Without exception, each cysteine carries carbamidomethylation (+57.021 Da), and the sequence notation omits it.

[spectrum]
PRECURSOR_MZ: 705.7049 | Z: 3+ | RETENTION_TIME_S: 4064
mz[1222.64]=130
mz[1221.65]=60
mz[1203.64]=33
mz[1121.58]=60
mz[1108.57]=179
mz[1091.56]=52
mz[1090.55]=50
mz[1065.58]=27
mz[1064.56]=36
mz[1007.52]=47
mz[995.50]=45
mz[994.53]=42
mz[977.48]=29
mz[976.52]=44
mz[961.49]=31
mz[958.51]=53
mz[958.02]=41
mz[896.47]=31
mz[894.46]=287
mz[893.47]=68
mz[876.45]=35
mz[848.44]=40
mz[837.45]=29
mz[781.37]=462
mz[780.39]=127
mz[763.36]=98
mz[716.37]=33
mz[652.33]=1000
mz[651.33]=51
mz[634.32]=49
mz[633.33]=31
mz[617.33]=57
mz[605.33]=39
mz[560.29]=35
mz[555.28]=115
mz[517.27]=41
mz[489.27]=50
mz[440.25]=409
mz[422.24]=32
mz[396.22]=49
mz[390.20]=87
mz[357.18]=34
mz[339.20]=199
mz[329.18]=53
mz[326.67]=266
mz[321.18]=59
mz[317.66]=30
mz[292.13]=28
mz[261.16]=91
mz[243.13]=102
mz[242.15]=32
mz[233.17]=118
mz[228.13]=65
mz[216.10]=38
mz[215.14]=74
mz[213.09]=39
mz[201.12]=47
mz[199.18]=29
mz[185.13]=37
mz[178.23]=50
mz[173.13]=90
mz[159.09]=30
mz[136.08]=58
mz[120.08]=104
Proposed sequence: FLEVQYLTGGLIEPDTPGR(+10)
Posterior probability: 0.99
Chemical formula: C90[13C]6H149N19[15N]4O30
Precursor mass error: +0.3 ppm
Share of listed intensity explained: 84%
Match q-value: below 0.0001
Species: Homo sapiens
Precursor neutral mass: 2114.093 Da
Annotation: 120.08 = imm. F; 136.08 = imm. Y; 185.13 = y1; 213.09 = PD internal; 215.14 = LT internal; 216.10 = TGG internal; 228.13 = VQ internal; 233.17 = a2; 242.15 = y2; 243.13 = LE internal; 261.16 = b2; 292.13 = QY internal; 317.66 = y6-H2O++; 326.67 = y6++; 329.18 = LTGG internal; 339.20 = y3; 357.18 = EVQ internal; 390.20 = b3; 422.24 = y4-H2O; 440.25 = y4; 489.27 = b4; 555.28 = y5; 617.33 = b5; 634.32 = y6-H2O; 652.33 = y6; 763.36 = b6-NH3; 780.39 = b6; 781.37 = y7; 876.45 = b7-NH3; 893.47 = b7; 894.46 = y8; 976.52 = b8-H2O; 994.53 = b8; 1064.56 = y10; 1090.55 = b10-H2O; 1091.56 = b10-H2O isotope; 1108.57 = b10; 1121.58 = y11; 1203.64 = b11-H2O; 1221.65 = b11; 1222.64 = y12

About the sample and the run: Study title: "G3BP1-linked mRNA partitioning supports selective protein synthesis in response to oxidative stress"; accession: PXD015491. Species of origin: Homo sapiens. Recorded for this sample: strain: PC-3; material: cells; extract: streptavidin pull-down of APEX-biotinylated proteins; silac mix: light empty-vector APEX control and heavy APEX-G3BP1. Digested with trypsin. Instrument: Orbitrap Fusion Lumos, HCD.